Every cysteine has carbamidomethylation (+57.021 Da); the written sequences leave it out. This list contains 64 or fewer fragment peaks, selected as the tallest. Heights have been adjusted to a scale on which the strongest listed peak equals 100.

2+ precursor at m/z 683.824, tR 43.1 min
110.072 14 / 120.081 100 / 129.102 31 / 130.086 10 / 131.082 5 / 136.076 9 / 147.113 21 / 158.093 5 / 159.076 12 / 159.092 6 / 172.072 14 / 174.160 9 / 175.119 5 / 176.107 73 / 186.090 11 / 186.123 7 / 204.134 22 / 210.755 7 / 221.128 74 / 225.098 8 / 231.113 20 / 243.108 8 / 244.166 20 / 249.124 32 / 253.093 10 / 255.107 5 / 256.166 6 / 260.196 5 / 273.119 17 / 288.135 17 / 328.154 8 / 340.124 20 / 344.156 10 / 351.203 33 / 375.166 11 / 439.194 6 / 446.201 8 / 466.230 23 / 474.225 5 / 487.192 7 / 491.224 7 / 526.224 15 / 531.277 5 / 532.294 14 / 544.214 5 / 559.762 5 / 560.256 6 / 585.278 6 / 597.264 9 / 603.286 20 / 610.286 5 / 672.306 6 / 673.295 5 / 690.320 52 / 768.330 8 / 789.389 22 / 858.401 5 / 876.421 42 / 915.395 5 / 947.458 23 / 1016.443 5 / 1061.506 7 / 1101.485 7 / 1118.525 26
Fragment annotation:
147.11 y1
204.13 y2
351.20 y3
466.23 y4
603.29 y5
690.32 y6
789.39 y7
876.42 y8
947.46 y9
1061.51 y10
1118.53 y11
559.76 y11²⁺
610.29 y12²⁺
249.12 b2
491.22 b5
1016.44 b10
129.10 y1-H2O
130.09 y1-NH3
186.12 y2-H2O
585.28 y5-H2O
672.31 y6-H2O
673.30 y6-NH3
231.11 b2-H2O
288.14 b3-H2O
221.13 a2
131.08 int. TG-CO
159.08 int. TG
172.07 int. GN
225.10 int. SH
243.11 int. GNA
253.09 int. HD
255.11 int. TGN-H2O
273.12 int. TGN
340.12 int. SHD
344.16 int. TGNA
439.19 int. VSHD
487.19 int. SHDF
110.07 imm. H
120.08 imm. F
Leading candidate: FTGNASVSHDFGK
Assignment confidence: confident, 99%
Not ruled out: none
Modified residues: none | Formula: C60H87N17O20 | Share of listed intensity explained: 74% | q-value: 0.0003

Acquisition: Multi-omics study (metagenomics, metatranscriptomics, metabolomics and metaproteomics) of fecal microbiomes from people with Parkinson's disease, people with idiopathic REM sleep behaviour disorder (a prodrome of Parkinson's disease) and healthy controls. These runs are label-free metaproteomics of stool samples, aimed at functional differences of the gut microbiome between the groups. Experimental condition: organism: human gut metagenome; material: feces. The sample was digested using trypsin. The instrument in this experiment was Q Exactive HF.